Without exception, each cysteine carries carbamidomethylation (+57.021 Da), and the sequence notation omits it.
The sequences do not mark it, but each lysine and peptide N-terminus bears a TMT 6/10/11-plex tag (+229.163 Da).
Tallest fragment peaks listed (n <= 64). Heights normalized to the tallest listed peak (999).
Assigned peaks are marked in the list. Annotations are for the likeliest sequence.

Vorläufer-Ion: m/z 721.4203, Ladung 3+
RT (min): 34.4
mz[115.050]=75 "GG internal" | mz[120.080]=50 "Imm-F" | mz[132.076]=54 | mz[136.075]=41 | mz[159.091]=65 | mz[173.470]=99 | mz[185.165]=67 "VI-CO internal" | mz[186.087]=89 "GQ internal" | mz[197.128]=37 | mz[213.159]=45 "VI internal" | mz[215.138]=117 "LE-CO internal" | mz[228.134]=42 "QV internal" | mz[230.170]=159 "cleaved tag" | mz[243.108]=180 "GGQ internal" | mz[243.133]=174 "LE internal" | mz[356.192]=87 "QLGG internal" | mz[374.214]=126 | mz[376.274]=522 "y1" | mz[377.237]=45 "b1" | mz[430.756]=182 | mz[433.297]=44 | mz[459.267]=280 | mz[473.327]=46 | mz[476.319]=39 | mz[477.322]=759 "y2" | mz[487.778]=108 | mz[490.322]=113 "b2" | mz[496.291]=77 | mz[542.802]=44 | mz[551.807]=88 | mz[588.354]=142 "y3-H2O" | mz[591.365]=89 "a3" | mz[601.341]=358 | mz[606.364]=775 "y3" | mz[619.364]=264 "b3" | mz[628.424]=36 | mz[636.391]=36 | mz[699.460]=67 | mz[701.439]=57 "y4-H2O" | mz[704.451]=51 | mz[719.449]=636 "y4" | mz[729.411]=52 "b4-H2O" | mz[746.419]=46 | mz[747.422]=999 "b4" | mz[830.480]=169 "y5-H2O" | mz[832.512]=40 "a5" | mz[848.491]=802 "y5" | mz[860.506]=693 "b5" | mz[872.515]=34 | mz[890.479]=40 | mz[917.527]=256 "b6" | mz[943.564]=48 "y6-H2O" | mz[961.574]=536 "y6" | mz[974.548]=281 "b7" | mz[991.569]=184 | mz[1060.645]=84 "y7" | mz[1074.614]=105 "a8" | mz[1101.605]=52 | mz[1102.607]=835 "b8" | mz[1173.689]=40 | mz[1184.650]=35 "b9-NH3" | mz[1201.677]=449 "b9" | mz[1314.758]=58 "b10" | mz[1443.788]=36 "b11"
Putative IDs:
1. FLEQLGGQVIELETK (confidence 0.99)
Formula: C93[13C]8H166N20[15N]2O29
Theoretical neutral mass: 2161.2400 Da
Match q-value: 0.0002
Order not shown by the fragments: none

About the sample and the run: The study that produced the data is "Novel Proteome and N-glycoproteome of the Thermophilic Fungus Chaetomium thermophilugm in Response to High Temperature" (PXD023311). Species: Thermochaetoides thermophila. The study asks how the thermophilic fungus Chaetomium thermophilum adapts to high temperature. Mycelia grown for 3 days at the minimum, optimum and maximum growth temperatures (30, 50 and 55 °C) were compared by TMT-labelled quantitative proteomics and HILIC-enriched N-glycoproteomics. Conditions of this sample: strain: CGMCC 3.17990; material: mycelium; medium: CCM medium; time: 3 days growth; temperature: 30, 50 and 55 °C mixed in one TMT set; fraction: 3. The peptides result from digestion with trypsin. Fragmentation was carried out by HCD, with Q Exactive Plus as the instrument.